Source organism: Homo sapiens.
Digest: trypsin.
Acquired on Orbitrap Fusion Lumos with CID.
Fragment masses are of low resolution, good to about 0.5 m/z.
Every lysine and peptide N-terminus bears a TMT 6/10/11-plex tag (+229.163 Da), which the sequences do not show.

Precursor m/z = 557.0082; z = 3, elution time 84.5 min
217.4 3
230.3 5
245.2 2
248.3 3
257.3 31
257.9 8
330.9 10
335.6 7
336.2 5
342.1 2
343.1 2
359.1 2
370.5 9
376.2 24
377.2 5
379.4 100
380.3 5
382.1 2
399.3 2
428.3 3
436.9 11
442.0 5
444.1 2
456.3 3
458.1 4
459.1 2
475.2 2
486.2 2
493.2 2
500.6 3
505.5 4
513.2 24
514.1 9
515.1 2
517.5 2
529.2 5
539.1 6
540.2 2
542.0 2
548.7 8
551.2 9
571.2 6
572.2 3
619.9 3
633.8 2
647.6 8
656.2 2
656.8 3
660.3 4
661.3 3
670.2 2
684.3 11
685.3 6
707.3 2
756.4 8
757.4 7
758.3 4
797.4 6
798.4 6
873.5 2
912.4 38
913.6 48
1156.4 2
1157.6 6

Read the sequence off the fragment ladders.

The precursor ion (m/z 557.0082, charge 3+) has a neutral mass of 1668.003 Da.

y ladder (C-terminus first), start = water + proton (19.018):
y1 376.2: +357.2 = K(+229.16)
y2 513.2: +137.0 = H
y3 660.3: +147.1 = F
Whole peptide (MH+) minus the last y ion: 1008.7 = a gap of unknown composition

b ladder as read from the N-terminus, with a proton (1.007) as the base:
b2 458.1: +457.1 = a mass that would fit D + L/I, or E + V, or M + P, or N + N, after taking off the terminal +229.16
b3 571.2: +113.1 = L/I
b4 684.3: +113.1 = L/I
b5 797.4: +113.1 = L/I
b6 912.4: +115.0 = D

b 912.4 plus y 660.3 differs from the neutral mass plus two protons by 97.3 = P

These steps get as far as {457.1}LLLDPFHK, leaving the gaps open. Mass does not tell L from I, so L stands for either.

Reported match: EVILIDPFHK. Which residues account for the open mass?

457.1 Da is (tmt)-EV, whose residues add up to 457.274.
Calculated mass 1668.002 Da; observed 1668.003 Da.

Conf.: firm
Fragment assignments: 379.4: y4^2; 912.4: b6; 257.3: y2^2; 513.2: y2; 376.2: y1; 684.3: b4; 436.9: y5^2; 330.9: y3^2; 551.2: precursor-H2O^3; 514.1: y2 13C; 571.2: b3; 685.3: b4 13C; 797.4: b5; 377.2: y1 13C; 458.1: b2; 660.3: y3; 572.2: b3 13C; 493.2: y6^2; 459.1: b2 13C